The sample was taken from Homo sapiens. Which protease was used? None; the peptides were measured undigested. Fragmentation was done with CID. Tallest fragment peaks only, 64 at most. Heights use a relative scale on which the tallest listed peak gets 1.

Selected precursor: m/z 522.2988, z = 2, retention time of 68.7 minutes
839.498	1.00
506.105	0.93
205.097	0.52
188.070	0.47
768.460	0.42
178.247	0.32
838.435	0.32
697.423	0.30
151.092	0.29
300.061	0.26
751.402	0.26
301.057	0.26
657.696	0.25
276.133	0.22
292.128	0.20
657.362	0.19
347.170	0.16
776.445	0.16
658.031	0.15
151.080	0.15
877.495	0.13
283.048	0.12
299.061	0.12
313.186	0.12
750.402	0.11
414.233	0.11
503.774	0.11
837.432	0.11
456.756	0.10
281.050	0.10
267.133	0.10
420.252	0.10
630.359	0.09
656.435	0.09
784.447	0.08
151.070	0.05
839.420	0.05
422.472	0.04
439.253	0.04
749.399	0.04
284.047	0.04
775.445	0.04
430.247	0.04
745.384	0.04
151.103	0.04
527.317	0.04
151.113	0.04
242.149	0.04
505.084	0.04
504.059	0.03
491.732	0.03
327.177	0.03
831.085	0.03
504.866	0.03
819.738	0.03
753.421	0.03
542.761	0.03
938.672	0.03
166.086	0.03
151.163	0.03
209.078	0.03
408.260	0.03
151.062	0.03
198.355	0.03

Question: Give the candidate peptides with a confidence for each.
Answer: {"KVADIGLAAW": 0.99}

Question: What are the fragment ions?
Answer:
| m/z | ion |
|---|---|
| 839.498 | b9 |
| 205.097 | y1 |
| 768.460 | b8 |
| 697.423 | b7 |
| 276.133 | y2 |
| 347.170 | y3 |
| 313.186 | internal-GLAA |
| 414.233 | b4 |
| 420.252 | b9++ |
| 630.359 | y6 |
| 745.384 | y7 |
| 527.317 | b5 |
| 242.149 | internal-GLA |